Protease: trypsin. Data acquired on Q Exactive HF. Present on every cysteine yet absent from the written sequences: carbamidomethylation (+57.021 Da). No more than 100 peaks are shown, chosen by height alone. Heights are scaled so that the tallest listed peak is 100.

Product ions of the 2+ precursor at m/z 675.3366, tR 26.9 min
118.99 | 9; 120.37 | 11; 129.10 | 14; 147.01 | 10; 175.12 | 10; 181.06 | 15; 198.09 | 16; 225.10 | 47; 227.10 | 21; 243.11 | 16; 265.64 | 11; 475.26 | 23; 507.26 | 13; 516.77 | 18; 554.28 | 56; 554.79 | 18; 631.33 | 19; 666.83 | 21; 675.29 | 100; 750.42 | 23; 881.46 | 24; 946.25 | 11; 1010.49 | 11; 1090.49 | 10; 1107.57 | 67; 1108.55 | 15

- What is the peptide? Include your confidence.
  QNPEMFKQTAR - 99%

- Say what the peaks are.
  y1 175.12, b2-H2O 225.10, int PE 227.10, b2 243.11, y4 475.26, y9²⁺ 554.28, y9²⁺+i 554.79, precursor-NH3²⁺ 666.83, y6 750.42, y7 881.46, y8 1010.49, y9 1107.57

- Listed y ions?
  y1, y4, y6, y7, y8 and y9.